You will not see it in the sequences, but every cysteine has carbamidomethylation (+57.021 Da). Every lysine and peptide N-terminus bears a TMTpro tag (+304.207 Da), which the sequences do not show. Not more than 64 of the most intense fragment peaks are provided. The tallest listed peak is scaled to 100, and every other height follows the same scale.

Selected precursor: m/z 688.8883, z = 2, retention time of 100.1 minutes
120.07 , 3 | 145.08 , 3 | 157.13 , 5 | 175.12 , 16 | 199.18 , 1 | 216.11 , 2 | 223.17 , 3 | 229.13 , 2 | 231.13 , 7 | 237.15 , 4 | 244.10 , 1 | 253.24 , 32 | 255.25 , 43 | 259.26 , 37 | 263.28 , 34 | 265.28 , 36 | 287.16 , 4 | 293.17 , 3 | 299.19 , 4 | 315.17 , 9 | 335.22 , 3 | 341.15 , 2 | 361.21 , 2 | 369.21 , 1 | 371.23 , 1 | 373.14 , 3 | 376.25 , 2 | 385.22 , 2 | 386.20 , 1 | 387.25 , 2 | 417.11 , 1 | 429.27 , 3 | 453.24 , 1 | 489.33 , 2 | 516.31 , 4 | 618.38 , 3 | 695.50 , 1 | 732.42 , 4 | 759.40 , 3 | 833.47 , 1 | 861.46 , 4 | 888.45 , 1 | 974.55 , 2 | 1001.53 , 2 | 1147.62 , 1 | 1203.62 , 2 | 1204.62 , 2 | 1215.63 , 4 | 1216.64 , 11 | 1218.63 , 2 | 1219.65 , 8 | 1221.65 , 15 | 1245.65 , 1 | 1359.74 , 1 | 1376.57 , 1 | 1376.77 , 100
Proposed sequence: AIENELLDR
Reliability: 0.90
Mods: only the fixed ones
Calculated mass: 1375.7632 Da
Error: -0.8 ppm
Intensity explained: 33%
Bond coverage: 7 of 8
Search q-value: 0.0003
Organism: Cricetulus griseus
Precursor neutral mass: 1375.762 Da
Peak assignments:
y1 175.12
y4 516.31
y6 759.40
y7 888.45
y8 1001.53
b1 376.25
b2 489.33
b3 618.38
b4 732.42
b5 861.46
b6 974.55
y3-18 385.22
y3-17 386.20
a5 833.47
p 1376.77

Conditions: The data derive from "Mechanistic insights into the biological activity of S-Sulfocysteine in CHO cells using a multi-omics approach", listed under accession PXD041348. The biological material was derived from Cricetulus griseus. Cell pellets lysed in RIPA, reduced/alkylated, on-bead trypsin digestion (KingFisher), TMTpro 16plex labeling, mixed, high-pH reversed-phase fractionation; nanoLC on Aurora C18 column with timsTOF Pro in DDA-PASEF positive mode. Conditions of this sample: run type: fraction series; strain: CHO-K1 GS; material: cells; extract: tryptic peptides, high pH reversed-phase fraction; fraction: fraction 1. Enzymatic digestion was performed using trypsin. Instrument = timsTOF Pro.